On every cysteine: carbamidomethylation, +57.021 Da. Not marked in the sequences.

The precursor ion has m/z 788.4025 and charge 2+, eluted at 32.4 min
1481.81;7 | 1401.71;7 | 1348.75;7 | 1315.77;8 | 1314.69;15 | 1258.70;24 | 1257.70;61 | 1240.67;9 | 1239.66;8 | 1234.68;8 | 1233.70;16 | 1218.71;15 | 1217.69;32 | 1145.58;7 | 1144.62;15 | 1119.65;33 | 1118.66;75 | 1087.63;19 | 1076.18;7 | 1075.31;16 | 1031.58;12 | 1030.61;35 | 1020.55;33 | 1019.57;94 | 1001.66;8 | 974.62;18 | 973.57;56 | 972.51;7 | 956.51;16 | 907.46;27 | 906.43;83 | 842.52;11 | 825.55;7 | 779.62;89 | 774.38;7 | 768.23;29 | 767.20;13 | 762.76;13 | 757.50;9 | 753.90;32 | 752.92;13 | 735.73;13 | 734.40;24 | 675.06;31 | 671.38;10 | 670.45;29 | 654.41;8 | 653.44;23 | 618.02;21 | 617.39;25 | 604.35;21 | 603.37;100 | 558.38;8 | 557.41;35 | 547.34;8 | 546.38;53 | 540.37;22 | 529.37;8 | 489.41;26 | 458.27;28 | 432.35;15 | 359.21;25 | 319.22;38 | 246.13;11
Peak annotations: 246.13 b2, 319.22 y3, 359.21 b3, 432.35 y4, 458.27 b4, 489.41 y5, 540.37 b5-NH3, 546.38 y6, 547.34 y6 isotope, 557.41 b5, 558.38 b5 isotope, 603.37 y7, 604.35 y7 isotope, 653.44 b6-NH3, 654.41 b6-NH3 isotope, 670.45 b6, 671.38 b6 isotope, 734.40 y8, 757.50 a7, 774.38 y9-NH3, 779.62 prec-H2O^2+, 825.55 b8-NH3, 842.52 b8, 906.43 y10, 907.46 y10 isotope, 956.51 b9-NH3, 973.57 b9, 974.62 b9 isotope, 1019.57 y11, 1020.55 y11 isotope, 1030.61 b10, 1031.58 b10 isotope, 1087.63 b11, 1118.66 y12, 1119.65 y12 isotope, 1144.62 b12, 1145.58 b12 isotope, 1217.69 y13, 1218.71 y13 isotope, 1239.66 b13-H2O, 1240.67 b13-NH3, 1257.70 b13, 1258.70 b13 isotope, 1314.69 b14, 1315.77 b14 isotope, 1401.71 b15
Peptide: MNIVVLDGMGGGIGSR
Assignment confidence: very strong
Next best: n/a
Formula: C65H114N20O21S2 | Theoretical neutral mass: 1574.7909 Da | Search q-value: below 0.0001 | Source protein: DUF3842 family protein (B2M23_08425, A0AAC9QTZ4) | Precursor neutral mass: 1574.790 Da | Order not shown by the fragments: M1-N2, D7-G8

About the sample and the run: This sample is of Eubacterium limosum origin. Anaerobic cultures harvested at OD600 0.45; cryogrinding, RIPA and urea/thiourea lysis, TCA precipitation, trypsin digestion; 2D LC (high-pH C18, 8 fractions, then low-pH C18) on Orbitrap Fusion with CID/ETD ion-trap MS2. Conditions of this sample: strain: ATCC 8486; material: cells; medium: defined medium with 50 mM proline betaine; treatment: growth substrate proline betaine. For digestion, trypsin was used. The peptides were measured on Orbitrap Fusion. Expect fragment mass errors of up to 0.5 m/z.